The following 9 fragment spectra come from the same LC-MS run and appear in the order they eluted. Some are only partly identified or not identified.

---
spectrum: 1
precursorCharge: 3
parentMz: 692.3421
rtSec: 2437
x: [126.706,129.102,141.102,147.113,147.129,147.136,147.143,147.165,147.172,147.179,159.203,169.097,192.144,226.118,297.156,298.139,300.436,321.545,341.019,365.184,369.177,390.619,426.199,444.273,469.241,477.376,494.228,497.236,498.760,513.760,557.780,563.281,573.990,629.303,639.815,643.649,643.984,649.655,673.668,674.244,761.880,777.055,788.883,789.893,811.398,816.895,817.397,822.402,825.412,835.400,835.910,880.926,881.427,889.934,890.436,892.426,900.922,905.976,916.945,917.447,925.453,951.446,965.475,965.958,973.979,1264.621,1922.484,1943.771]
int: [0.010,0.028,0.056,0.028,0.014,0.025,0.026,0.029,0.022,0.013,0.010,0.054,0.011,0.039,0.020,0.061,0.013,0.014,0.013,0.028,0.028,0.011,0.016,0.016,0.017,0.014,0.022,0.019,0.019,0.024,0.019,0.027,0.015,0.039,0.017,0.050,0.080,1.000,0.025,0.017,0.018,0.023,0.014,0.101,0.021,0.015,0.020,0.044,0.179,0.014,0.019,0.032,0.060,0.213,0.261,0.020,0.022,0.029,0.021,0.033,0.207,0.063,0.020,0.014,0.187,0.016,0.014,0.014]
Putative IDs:
* GAPAEAGKEQK[Carbamidomethyl]ETNIESMK (0.70)
Fragment ions: 129.102 y_1-H2O, 141.102 internal-AP-CO, 147.113 y_1, 169.097 internal-AP, 226.118 b_3, 297.156 b_4, 298.139 internal-PAE, 365.184 y_3, 369.177 internal-APAE, 426.199 b_5, 469.241 a_6, 494.228 y_4, 497.236 b_6, 649.655 y_17+++, 789.893 y_13++, 811.398 b_9, 816.895 y_14-NH3++, 817.397 y_14-NH3++ isotope, 822.402 y_7, 825.412 y_14++, 880.926 y_15-H2O++, 881.427 y_15-NH3++, 889.934 y_15++, 890.436 b_17-H2O++, 916.945 y_16-NH3++, 917.447 y_16-NH3++ isotope, 925.453 y_16++, 951.446 y_8, 965.475 y_17-NH3++, 973.979 y_17++, 1264.621 y_10

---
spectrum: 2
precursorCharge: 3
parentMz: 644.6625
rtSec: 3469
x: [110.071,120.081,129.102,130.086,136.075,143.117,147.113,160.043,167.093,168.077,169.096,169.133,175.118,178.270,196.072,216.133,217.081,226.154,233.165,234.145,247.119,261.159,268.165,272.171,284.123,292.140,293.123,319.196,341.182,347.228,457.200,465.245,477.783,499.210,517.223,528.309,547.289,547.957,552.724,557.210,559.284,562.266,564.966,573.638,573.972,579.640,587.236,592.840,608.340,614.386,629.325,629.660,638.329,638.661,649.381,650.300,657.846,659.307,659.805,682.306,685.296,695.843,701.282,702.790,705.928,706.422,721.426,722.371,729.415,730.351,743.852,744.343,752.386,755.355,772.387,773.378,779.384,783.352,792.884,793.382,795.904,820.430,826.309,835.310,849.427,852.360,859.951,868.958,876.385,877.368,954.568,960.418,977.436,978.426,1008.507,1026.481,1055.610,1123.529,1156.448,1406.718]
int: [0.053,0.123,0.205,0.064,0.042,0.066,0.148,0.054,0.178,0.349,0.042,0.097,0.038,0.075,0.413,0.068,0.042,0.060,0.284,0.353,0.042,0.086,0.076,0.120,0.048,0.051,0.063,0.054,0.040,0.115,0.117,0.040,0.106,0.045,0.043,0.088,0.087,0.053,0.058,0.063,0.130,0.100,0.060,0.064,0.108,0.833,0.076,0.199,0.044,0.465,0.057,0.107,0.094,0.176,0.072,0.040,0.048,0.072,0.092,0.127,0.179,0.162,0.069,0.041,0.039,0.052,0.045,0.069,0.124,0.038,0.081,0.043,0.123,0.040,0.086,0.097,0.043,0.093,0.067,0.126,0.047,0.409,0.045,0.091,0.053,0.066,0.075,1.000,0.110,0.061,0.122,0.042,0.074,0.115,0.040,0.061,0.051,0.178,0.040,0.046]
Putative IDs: none found

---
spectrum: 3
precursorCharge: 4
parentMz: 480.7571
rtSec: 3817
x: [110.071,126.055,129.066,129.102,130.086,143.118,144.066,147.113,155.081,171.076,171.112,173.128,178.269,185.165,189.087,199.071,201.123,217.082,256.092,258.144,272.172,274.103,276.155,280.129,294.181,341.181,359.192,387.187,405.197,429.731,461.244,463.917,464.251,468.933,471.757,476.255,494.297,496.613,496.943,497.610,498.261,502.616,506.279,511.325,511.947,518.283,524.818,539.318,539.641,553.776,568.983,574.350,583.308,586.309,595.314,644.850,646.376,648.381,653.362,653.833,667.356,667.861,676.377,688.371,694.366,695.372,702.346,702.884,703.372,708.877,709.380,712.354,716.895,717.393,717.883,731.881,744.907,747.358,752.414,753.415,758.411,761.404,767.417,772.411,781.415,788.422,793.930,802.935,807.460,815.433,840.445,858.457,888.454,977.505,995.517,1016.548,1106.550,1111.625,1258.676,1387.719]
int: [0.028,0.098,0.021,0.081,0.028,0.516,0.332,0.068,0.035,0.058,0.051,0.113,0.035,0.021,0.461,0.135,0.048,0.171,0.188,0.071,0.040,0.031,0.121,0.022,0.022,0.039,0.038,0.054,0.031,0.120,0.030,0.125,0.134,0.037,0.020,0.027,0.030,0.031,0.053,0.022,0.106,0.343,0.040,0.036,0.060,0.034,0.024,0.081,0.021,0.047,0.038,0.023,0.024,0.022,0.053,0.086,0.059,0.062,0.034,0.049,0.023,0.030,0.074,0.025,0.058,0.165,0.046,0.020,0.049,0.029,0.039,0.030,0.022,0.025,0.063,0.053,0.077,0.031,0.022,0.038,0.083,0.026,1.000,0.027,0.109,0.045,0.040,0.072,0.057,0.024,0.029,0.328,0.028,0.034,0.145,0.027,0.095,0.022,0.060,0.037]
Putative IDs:
* DTGIKVTVE[Dehydrated]HPDKLEEK (0.85)
Elemental formula: C84H138N22O29 | Matched intensity: 59% | Source protein: Maltose/maltodextrin-binding periplasmic protein (malE, P0AEX9) | Residues: 56-72
Fragment ions: 110.071 immonium H, 129.102 y_1-H2O, 130.086 y_1-NH3, 143.118 internal-GI-CO, 147.113 y_1, 171.112 internal-GI, 173.128 internal-VT-CO, 189.087 a_2, 199.071 b_2-H2O, 201.123 internal-VT, 217.082 b_2, 256.092 b_3-H2O, 258.144 b_5++, 274.103 b_3, 276.155 y_2, 341.181 internal-PDK, 359.192 a_4, 387.187 b_4, 405.197 y_3, 429.731 y_7++, 476.255 precursor-H2O++++, 498.261 y_8++, 511.947 y_13+++, 518.283 y_4, 553.776 y_9++, 583.308 internal-PDKLE, 646.376 y_5, 653.833 y_11++, 694.366 y_12-H2O++, 703.372 y_12++, 712.354 internal-PDKLEE, 758.411 b_14++, 761.404 y_6, 767.417 y_13++, 840.445 y_7-H2O, 858.457 y_7, 977.505 y_8-H2O, 995.517 y_8, 1106.550 y_9, 1387.719 y_12-H2O

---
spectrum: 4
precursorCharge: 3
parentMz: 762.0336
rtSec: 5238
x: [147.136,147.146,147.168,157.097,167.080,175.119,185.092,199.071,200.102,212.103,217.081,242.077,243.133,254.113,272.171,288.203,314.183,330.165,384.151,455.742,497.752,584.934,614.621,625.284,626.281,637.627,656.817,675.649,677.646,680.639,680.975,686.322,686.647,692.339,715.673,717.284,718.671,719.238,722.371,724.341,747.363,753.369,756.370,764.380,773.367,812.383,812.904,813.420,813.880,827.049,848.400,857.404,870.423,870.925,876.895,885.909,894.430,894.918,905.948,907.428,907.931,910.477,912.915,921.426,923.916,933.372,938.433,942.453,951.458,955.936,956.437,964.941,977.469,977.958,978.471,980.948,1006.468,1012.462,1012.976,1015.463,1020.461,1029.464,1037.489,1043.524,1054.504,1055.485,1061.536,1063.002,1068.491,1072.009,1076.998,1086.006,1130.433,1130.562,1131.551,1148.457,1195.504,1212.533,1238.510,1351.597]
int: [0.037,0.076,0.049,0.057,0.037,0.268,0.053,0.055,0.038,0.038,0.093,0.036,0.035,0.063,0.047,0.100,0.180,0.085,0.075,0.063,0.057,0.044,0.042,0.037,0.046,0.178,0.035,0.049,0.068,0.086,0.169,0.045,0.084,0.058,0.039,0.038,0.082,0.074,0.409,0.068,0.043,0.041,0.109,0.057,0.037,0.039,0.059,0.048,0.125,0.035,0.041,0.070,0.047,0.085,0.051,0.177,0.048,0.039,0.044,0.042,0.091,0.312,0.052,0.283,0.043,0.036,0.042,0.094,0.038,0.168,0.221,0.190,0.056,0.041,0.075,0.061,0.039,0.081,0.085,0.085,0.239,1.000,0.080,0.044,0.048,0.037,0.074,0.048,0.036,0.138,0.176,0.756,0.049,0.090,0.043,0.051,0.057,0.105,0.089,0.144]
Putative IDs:
* SPSMAQDSGASELLPNGDLE[Dehydrated]KR (0.20)
* SPSMAQDSGASELLPNGD[Dehydrated]LEKR (0.20)
The site of the modification is ambiguous.
Fragment ions under the best match: 157.097 a_2, 167.080 b_2-H2O, 175.119 y_1, 185.092 b_2, 254.113 b_3-H2O, 455.742 y_8++, 717.284 b_7, 756.370 precursor-NH3+++, 813.420 y_7, 905.948 y_17++, 910.477 y_8, 1055.485 b_21++, 1130.433 b_12-H2O, 1148.457 b_12

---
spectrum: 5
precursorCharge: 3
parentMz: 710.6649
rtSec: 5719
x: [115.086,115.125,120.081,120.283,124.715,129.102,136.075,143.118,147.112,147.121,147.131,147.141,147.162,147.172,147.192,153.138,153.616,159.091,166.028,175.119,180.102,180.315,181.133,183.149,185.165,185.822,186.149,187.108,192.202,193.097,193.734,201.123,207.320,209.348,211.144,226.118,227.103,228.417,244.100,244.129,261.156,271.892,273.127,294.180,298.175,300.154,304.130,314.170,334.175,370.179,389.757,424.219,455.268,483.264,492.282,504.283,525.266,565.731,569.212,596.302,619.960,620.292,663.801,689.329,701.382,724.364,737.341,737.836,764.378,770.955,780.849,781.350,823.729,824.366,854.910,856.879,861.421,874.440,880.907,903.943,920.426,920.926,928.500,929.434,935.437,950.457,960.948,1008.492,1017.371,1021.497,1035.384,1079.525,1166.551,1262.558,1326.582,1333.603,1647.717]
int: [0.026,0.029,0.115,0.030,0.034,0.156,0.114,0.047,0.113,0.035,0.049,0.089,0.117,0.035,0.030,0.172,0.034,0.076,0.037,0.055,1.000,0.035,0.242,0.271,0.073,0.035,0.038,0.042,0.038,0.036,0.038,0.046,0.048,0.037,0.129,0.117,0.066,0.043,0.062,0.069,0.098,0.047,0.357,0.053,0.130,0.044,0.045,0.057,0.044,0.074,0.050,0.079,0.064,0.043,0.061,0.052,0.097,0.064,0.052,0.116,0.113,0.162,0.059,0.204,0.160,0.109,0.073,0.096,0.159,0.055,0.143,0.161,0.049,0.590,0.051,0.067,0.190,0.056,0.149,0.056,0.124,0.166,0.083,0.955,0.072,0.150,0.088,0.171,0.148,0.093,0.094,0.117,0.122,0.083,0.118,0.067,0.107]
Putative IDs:
* [Formyl]-LMPLSSFC[Carbamidomethyl]SAFHQATYNK (0.80)
Fragment ions: 120.081 immonium F, 129.102 y_1-H2O, 136.075 immonium Y, 147.112 y_1, 183.149 internal-PL-CO, 201.123 internal-LS, 211.144 internal-PL, 244.129 y_2-NH3, 261.156 y_2, 273.127 b_2, 298.175 internal-PLS, 370.179 b_3, 424.219 y_3, 455.268 a_4, 483.264 b_4, 525.266 y_4, 596.302 y_5, 619.960 y_16+++, 620.292 y_16+++ isotope, 663.801 y_11++, 724.364 y_6, 737.341 y_12++, 737.836 y_12++ isotope, 780.849 y_13++, 781.350 y_13++ isotope, 824.366 y_14++, 861.421 y_7, 880.907 y_15++, 920.426 y_16-H2O++, 920.926 y_16-NH3++, 929.434 y_16++, 1008.492 y_8, 1079.525 y_9, 1166.551 y_10, 1326.582 y_11, 1647.717 y_14

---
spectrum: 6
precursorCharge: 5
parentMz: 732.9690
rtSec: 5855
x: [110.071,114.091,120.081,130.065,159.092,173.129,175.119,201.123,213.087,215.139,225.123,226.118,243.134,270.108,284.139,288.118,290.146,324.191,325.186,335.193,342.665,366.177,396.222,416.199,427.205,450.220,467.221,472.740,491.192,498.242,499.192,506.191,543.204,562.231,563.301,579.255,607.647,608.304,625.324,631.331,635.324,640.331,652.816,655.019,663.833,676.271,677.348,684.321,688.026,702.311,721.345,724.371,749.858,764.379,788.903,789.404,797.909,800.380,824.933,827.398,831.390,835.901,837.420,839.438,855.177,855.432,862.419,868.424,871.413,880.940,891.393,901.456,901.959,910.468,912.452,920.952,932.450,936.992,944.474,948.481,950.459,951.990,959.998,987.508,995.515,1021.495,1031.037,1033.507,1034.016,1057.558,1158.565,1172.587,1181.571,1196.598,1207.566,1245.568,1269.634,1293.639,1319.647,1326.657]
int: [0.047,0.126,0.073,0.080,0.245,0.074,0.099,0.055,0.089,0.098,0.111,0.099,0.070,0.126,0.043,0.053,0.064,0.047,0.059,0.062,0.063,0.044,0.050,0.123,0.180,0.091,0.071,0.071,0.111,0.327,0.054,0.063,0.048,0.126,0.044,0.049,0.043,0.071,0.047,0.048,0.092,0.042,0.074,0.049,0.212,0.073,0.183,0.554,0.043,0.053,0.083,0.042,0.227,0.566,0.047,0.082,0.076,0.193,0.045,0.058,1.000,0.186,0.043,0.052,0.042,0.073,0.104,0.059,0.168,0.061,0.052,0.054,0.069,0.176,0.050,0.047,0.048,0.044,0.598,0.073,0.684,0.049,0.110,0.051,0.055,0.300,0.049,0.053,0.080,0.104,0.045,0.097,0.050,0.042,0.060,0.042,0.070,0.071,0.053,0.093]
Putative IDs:
* [Acetyl]-VTVEHPDKLEEKFPQVAATGDGPDIIFWAHDR isolated at M+1 (0.98)
Elemental formula: C166H247N43O51 | Matched intensity: 65% | Source protein: Maltose/maltodextrin-binding periplasmic protein (malE, P0AEX9) | Residues: 61-92
Fragment ions: 110.071 immonium H, 114.091 a_1, 120.081 immonium F, 159.092 immonium W, 173.129 internal-TV-CO, 175.119 y_1, 201.123 internal-TV, 213.087 internal-PD, 215.139 a_2, 225.123 b_2-H2O, 226.118 internal-PQ, 243.134 b_2, 270.108 internal-DGP, 290.146 y_2, 324.191 b_3-H2O, 325.186 internal-PQV, 342.665 y_5++, 366.177 internal-VEH, 396.222 internal-PQVA, 416.199 y_6++, 427.205 y_3, 467.221 internal-TVEH, 472.740 y_7++, 498.242 y_4, 608.304 b_5, 635.324 y_10++, 640.331 b_16+++, 663.833 y_11++, 684.321 y_5, 721.345 y_12++, 724.371 b_12++, 749.858 y_13++, 788.903 b_13-H2O++, 789.404 b_13-H2O++ isotope, 797.909 b_13++, 800.380 y_14++, 831.390 y_6, 835.901 y_15++, 862.419 y_16-H2O++, 868.424 b_24+++, 871.413 y_16++, 901.456 b_15-H2O++, 901.959 b_15-NH3++, 910.468 b_15++, 920.952 y_17++, 944.474 y_7, 948.481 b_8, 959.998 b_16++, 995.515 b_17++, 1031.037 b_18++, 1033.507 y_19++, 1034.016 y_19++ isotope, 1057.558 y_8, 1172.587 y_9, 1269.634 y_10, 1319.647 b_11, 1326.657 y_11

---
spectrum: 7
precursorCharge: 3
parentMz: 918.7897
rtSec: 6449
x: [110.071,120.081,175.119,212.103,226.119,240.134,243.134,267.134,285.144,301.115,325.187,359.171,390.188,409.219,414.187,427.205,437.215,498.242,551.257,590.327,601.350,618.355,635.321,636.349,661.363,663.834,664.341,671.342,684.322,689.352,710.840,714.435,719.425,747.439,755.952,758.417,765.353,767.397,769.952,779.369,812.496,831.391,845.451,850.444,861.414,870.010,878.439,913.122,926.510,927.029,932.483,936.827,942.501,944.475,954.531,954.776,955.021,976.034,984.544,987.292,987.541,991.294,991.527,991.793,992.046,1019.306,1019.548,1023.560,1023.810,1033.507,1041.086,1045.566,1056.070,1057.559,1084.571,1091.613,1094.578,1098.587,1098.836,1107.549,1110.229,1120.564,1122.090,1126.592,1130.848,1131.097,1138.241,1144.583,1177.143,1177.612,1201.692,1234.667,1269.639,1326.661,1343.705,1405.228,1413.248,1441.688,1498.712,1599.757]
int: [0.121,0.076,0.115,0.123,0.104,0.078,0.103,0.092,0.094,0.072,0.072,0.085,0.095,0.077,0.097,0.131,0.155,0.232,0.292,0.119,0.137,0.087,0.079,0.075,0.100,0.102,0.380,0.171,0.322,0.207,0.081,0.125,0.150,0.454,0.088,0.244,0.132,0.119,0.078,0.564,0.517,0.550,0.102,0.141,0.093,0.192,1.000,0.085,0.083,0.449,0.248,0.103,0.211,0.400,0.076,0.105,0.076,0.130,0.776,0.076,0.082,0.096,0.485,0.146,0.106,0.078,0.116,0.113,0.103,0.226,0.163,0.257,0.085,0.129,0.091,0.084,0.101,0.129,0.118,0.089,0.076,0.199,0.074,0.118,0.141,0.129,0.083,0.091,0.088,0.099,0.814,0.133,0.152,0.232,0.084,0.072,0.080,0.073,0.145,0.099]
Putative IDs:
* [Acetyl]-LEEKFPQVAATGDGPDIIFWAHDR (0.85)
Elemental formula: C126H184N32O38 | Matched intensity: 24% | Source protein: Maltose/maltodextrin-binding periplasmic protein (malE, P0AEX9) | Residues: 69-92
Fragment ions: 110.071 immonium H, 120.081 immonium F, 175.119 y_1, 267.134 b_2-H2O, 285.144 b_2, 325.187 internal-PQV, 414.187 b_3, 427.205 y_3, 498.242 y_4, 635.321 y_10++, 663.834 y_11++, 671.342 b_5-H2O, 684.322 y_5, 689.352 b_5, 831.391 y_6, 913.122 precursor-NH3+++, 944.475 y_7, 1033.507 y_19++, 1057.559 y_8, 1084.571 b_9, 1269.639 y_10, 1326.661 y_11, 1441.688 y_12, 1498.712 y_13, 1599.757 y_14

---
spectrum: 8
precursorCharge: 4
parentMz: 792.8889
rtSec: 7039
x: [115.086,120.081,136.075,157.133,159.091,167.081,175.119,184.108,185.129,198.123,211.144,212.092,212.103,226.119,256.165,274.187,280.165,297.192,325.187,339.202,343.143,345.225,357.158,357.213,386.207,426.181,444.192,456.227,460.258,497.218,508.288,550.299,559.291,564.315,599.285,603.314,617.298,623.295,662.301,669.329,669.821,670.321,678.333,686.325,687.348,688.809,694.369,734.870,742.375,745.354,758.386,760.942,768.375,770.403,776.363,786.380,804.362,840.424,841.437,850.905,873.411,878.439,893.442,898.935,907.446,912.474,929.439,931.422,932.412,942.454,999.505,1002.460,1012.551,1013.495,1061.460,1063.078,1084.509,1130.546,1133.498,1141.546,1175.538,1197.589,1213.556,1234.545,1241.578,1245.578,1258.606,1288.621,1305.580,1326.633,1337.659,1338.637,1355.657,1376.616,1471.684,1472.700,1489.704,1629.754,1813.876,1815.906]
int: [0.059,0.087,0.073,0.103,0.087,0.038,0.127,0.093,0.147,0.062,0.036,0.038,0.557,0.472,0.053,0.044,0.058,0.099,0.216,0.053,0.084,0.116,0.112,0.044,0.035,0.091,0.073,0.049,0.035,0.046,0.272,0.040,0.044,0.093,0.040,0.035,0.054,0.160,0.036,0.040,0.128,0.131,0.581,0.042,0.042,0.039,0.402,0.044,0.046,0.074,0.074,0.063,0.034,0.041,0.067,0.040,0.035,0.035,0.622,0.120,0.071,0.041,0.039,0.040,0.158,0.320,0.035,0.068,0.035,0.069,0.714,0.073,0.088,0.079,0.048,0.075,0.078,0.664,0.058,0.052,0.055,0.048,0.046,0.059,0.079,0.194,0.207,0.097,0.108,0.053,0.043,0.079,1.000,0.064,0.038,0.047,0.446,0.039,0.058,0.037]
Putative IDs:
* IAATMEN[Deamidated]AQKGEIMPNIPQMSAFWYAVR (0.55)
* IAATMENAQ[Deamidated]KGEIMPNIPQMSAFWYAVR (0.40)
The site of the modification is ambiguous.
Source protein: Maltose/maltodextrin-binding periplasmic protein (malE, P0AEX9) | Residues: 343-370
Fragment ions under the best match: 120.081 immonium F, 136.075 immonium Y, 157.133 a_2, 159.091 immonium W, 175.119 y_1, 184.108 internal-PN-CO, 185.129 b_2, 198.123 internal-PQ-CO, 211.144 internal-IP, 212.103 internal-PN, 226.119 internal-PQ, 256.165 b_3, 274.187 y_2, 325.187 internal-PNI, 339.202 b_4-H2O, 343.143 internal-MPN, 345.225 y_3, 357.158 internal-PQM, 357.213 b_4, 444.192 internal-PQMS, 456.227 internal-IMPN, 497.218 internal-FWY, 508.288 y_4, 550.299 internal-PNIPQ, 599.285 b_6-H2O, 617.298 b_6, 623.295 b_12++, 662.301 internal-PQMSAF, 669.329 y_11-H2O++, 669.821 y_11-NH3++, 670.321 y_11-NH3++ isotope, 678.333 y_11++, 694.369 y_5, 734.870 y_12++, 745.354 b_14++, 840.424 y_14++, 841.437 y_6, 850.905 b_16++, 898.935 b_17-NH3++, 907.446 b_17++, 912.474 y_7, 931.422 b_9, 999.505 y_8, 1130.546 y_9, 1241.578 y_10-NH3, 1245.578 b_12, 1258.606 y_10, 1337.659 y_11-H2O, 1338.637 y_11-NH3, 1355.657 y_11, 1471.684 b_14-H2O, 1472.700 b_14-H2O isotope, 1489.704 b_14, 1813.876 b_17

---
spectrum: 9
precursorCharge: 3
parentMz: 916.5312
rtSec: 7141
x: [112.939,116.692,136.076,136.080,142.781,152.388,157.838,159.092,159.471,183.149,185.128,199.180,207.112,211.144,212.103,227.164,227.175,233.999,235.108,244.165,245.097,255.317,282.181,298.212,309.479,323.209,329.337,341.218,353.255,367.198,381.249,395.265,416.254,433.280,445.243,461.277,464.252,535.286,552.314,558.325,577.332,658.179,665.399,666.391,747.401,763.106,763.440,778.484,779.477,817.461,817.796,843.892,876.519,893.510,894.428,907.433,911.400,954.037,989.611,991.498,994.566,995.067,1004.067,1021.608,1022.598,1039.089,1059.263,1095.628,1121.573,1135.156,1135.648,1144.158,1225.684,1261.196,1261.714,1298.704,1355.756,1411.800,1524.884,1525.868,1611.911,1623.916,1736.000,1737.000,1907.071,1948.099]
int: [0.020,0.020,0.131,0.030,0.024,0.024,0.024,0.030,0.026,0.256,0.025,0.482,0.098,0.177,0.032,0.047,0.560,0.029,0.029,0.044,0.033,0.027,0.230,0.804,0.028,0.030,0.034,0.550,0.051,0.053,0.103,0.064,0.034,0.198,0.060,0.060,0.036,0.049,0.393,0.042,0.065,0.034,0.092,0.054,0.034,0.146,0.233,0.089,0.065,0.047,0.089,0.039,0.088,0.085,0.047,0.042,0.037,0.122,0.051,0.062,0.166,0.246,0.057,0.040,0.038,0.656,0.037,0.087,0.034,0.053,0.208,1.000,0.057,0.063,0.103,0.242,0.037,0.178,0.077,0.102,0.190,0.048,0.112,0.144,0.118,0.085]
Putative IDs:
* LIAYPIAVE[Dehydrated]ALSLIYNKDLLPNPPK (0.85)
Elemental formula: C132H211N29O34 | Matched intensity: 77% | Source protein: Maltose/maltodextrin-binding periplasmic protein (malE, P0AEX9) | Residues: 129-153
Fragment ions: 136.076 immonium Y, 183.149 internal-PI-CO, 185.128 internal-IA, 199.180 a_2, 207.112 internal-AY-CO, 211.144 internal-PI, 212.103 internal-PN, 227.175 b_2, 235.108 internal-AY, 244.165 y_2, 282.181 internal-PIA, 298.212 b_3, 323.209 y_3-H2O, 341.218 y_3, 381.249 internal-PIAV, 433.280 a_4, 445.243 internal-IAYP, 461.277 b_4, 535.286 y_5-NH3, 552.314 y_5, 558.325 b_5, 665.399 y_6, 778.484 y_7, 817.461 y_22+++, 817.796 y_22+++ isotope, 893.510 y_8, 954.037 y_17++, 994.566 y_18-H2O++, 995.067 y_18-NH3++, 1021.608 y_9, 1039.089 y_19++, 1095.628 y_20++, 1135.156 y_21-H2O++, 1135.648 y_10, 1144.158 y_21++, 1225.684 y_22++, 1261.196 y_23++, 1298.704 y_11, 1411.800 y_12, 1524.884 y_13, 1611.911 y_14, 1907.071 y_17

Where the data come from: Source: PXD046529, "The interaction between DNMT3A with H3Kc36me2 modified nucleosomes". Source organism: Homo sapiens. Conditions of this sample: material: recombinant DNMT3A1 (1-427) in complex with H3Kc36me2 nucleosomes; treatment: EDC/sulfo-NHS cross-linking; extract: gel bands above DNMT3A1 1-427, tryptic digest. The peptides come from proteins digested with trypsin. Data acquired on Orbitrap Fusion Lumos.